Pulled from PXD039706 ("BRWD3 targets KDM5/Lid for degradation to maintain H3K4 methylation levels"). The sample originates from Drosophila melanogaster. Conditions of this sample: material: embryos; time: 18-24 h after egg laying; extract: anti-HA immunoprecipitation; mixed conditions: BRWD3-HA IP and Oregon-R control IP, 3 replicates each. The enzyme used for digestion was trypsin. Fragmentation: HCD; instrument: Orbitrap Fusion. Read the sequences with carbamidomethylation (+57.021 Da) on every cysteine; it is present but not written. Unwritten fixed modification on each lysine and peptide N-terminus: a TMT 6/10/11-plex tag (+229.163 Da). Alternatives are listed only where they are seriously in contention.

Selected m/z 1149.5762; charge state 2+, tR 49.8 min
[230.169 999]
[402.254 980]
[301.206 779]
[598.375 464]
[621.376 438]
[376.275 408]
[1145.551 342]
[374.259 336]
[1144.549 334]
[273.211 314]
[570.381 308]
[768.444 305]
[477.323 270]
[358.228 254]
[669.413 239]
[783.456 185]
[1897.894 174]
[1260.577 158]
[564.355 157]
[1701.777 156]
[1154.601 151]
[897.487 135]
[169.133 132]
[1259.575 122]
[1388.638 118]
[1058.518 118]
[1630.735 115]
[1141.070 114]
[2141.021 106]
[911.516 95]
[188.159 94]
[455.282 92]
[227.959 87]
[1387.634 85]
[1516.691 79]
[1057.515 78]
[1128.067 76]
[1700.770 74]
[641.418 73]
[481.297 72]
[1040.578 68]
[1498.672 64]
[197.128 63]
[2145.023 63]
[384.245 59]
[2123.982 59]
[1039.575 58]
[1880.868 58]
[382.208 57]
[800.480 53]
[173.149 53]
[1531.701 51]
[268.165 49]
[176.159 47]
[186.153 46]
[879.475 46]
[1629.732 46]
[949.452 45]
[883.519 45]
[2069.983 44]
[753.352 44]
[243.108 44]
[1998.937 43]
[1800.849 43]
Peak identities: 376.275 = y1+, 477.323 = y2+, 564.355 = y3+, 621.376 = y4+, 768.444 = y5+, 897.487 = y6+, 1057.515 = y7+, 1144.549 = y8+, 1259.575 = y9+, 1387.634 = y10+, 1629.732 = y12+, 1700.770 = y13+, 301.206 = b1+, 402.254 = b2+, 598.375 = b4+, 669.413 = b5+, 783.456 = b6+, 911.516 = b7+, 1039.575 = b8+, 1154.601 = b9+, 879.475 = y6-H2O+, 1498.672 = y11-NH3+, 384.245 = b2-H2O+, 481.297 = b3-H2O+, 273.211 = a1+, 374.259 = a2+, 570.381 = a4+, 641.418 = a5+, 883.519 = a7+, 1141.070 = p-NH3++, 169.133 = internal PV-CO, 197.128 = internal PV, 243.108 = internal NQ, 268.165 = internal PVA, 382.208 = internal PVAN, 230.169 = tag ion, 1040.578 = b8+ M+1, 1145.551 = y8+ M+1, 1260.577 = y9+ M+1, 1388.638 = y10+ M+1
Top candidate: ATPVANQQDSCEFGSTK, 0.99
Calculated monoisotopic mass: 2297.1364 Da; Mass error: +0.6 ppm; Intensity explained: 82%; Backbone bonds with an ion: 15 of 16; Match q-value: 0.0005; Source protein: Phosphate carrier protein, mitochondrial (Mpcp2, Q9XZE4); Residues the ladder does not order: P3-V4